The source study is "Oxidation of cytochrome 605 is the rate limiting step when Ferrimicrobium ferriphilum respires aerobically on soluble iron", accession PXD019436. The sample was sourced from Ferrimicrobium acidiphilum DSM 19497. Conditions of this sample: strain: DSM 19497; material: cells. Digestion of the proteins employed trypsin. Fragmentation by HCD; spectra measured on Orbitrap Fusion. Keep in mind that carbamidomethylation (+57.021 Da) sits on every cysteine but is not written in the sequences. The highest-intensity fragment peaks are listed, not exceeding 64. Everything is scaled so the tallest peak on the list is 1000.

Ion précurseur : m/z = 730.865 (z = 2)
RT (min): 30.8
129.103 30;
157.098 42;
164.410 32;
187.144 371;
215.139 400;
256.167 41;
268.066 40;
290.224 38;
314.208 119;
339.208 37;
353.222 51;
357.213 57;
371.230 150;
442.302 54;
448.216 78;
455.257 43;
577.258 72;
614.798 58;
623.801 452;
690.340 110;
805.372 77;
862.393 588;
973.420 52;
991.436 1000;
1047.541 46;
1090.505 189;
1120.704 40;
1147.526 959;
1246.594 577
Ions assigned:
  448.216 y4+
  577.258 y5+
  690.340 y6+
  805.372 y7+
  862.393 y8+
  991.436 y9+
  1090.505 y10+
  1147.526 y11+
  1246.594 y12+
  623.801 y12++
  215.139 b2+
  314.208 b3+
  371.230 b4+
  973.420 y9-H2O+
  614.798 y12-H2O++
  353.222 b4-H2O+
  187.144 a2+
  129.103 int. VG-CO
  157.098 int. VG
  256.167 int. VGV
Best candidate: TIVGVEGDLEESGR
Confidence in the match: near certain
Lower-ranked matches: none in contention
Molecular formula: C60H101N17O25 | Monoisotopic mass: 1459.7155 Da | Explained intensity: 93% | Backbone bonds with an ion: 9 of 13 | Neutral mass: 1459.715 Da | Stretches of unproven order: T1-I2, E11-R14